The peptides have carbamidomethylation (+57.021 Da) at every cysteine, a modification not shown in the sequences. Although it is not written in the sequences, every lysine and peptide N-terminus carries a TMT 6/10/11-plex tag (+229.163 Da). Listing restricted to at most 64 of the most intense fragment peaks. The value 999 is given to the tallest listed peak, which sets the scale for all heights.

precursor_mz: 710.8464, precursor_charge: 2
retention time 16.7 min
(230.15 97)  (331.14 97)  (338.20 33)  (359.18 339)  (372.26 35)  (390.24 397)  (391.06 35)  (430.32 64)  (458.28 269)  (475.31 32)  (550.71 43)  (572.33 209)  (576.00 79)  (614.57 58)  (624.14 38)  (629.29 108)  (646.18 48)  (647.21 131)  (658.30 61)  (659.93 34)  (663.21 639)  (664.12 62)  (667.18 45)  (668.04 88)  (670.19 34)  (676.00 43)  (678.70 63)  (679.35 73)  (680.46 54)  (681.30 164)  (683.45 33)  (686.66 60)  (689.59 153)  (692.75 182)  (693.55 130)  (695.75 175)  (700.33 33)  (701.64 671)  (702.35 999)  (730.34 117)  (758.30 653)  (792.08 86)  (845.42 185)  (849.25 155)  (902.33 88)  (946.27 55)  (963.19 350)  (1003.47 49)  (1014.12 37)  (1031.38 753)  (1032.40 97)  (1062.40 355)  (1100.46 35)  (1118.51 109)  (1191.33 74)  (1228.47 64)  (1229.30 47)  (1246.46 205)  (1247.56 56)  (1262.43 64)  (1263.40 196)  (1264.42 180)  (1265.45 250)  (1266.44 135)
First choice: EVNGESGESQR (confident, 99%)
Molecular formula: C53[13C]4H94N17[15N]O24 | Error: -0.7 ppm | Matched intensity: 62% | Bonds covered: 10 of 10 | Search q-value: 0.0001 | From protein: Cell death regulator Aven (Aven, Q9D9K3) | Taxon: Mus musculus | Order not fixed by the main ion series: none
Matched peaks:
(230.15 97) [?]  (331.14 97) [a1]  (338.20 33) [?]  (359.18 339) [b1]  (372.26 35) [y3-H2O]  (390.24 397) [y3]  (391.06 35) [y3 M+1]  (430.32 64) [a2]  (458.28 269) [b2]  (475.31 32) [?]  (550.71 43) [?]  (572.33 209) [b3]  (576.00 79) [?]  (614.57 58) [?]  (624.14 38) [?]  (629.29 108) [b4]  (646.18 48) [y6-NH3]  (647.21 131) [?]  (658.30 61) [?]  (659.93 34) [?]  (663.21 639) [y6]  (664.12 62) [y6 M+1]  (667.18 45) [?]  (668.04 88) [?]  (670.19 34) [?]  (676.00 43) [?]  (678.70 63) [?]  (679.35 73) [?]  (680.46 54) [?]  (681.30 164) [?]  (683.45 33) [?]  (686.66 60) [?]  (689.59 153) [?]  (692.75 182) [?]  (693.55 130) [?]  (695.75 175) [?]  (700.33 33) [?]  (701.64 671) [precursor-H2O^2]  (702.35 999) [?]  (730.34 117) [a5]  (758.30 653) [b5]  (792.08 86) [?]  (845.42 185) [b6]  (849.25 155) [y8]  (902.33 88) [b7]  (946.27 55) [y9-NH3]  (963.19 350) [y9]  (1003.47 49) [a8]  (1014.12 37) [?]  (1031.38 753) [b8]  (1032.40 97) [b8 M+1]  (1062.40 355) [y10]  (1100.46 35) [b9-H2O]  (1118.51 109) [b9]  (1191.33 74) [?]  (1228.47 64) [b10-H2O]  (1229.30 47) [b10-H2O M+1]  (1246.46 205) [b10]  (1247.56 56) [b10 M+1]  (1262.43 64) [?]  (1263.40 196) [?]  (1264.42 180) [?]  (1265.45 250) [?]  (1266.44 135) [?]

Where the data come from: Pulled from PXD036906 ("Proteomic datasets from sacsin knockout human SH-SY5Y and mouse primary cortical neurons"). The sample originates from Mus musculus. The protease used was trypsin. Fragmentation | CID. Low-resolution MS/MS; allow 0.5 m/z on fragment masses.